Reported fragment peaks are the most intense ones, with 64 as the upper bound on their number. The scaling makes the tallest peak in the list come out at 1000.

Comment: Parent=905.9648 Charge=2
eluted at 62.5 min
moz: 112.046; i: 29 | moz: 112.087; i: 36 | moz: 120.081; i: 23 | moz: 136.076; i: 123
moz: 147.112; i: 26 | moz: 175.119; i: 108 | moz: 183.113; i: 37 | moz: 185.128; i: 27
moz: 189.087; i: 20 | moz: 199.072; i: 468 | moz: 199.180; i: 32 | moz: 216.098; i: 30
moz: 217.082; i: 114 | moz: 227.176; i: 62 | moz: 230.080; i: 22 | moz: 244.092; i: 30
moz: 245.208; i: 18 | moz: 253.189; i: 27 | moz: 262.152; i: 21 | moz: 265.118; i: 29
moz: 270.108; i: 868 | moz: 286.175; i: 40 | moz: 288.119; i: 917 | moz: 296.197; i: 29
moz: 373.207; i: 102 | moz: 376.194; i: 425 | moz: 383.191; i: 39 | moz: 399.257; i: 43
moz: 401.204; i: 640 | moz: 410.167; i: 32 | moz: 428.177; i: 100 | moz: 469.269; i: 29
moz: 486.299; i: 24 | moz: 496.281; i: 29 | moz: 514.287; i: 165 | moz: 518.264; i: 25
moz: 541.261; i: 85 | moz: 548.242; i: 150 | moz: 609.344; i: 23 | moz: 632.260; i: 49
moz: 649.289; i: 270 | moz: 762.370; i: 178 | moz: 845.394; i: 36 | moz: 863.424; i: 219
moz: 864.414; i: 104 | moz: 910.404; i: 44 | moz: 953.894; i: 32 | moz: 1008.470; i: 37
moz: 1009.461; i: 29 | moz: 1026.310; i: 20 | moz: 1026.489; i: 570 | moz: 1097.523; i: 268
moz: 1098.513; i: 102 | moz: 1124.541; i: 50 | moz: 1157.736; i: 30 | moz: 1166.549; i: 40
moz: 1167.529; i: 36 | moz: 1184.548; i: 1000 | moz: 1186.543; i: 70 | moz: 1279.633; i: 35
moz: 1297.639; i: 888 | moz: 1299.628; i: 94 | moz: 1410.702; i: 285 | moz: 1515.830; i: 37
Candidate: DTALILSAYTITGDNSR [99%]
Error: +2.3 ppm
Share of listed intensity explained: 84%
Cleavages seen: 14 of 16
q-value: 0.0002
Measured neutral mass: 1809.915 Da
Residues whose order the peaks leave open: D1-T2, G13-D14
Annotated peaks: 112.087 is immonium R-NH3, 136.076 is immonium Y, 175.119 is y1, 185.128 is internal AL, 189.087 is a2, 199.072 is b2-H2O, 199.180 is internal LI-CO, 217.082 is b2, 227.176 is internal LI, 262.152 is y2, 265.118 is internal YT, 270.108 is b3-H2O, 286.175 is internal TAL, 288.119 is b3, 373.207 is a4, 376.194 is y3, 383.191 is b4-H2O, 401.204 is b4, 496.281 is b5-H2O, 514.287 is b5, 548.242 is y5, 632.260 is y6-NH3, 649.289 is y6, 762.370 is y7, 863.424 is y8, 1008.470 is y9-H2O, 1009.461 is y9-NH3, 1026.489 is y9, 1097.523 is y10, 1166.549 is y11-H2O, 1167.529 is y11-NH3, 1184.548 is y11, 1279.633 is y12-H2O, 1297.639 is y12

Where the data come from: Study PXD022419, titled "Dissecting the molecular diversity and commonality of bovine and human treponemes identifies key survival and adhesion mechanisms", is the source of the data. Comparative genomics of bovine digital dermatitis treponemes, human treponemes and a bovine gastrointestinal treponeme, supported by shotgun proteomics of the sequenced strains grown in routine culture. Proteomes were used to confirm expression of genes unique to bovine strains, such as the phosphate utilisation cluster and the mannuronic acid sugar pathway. Sample conditions: organism: Treponema pedis; material: cell pellet. enzyme=trypsin. The instrument was Q Exactive.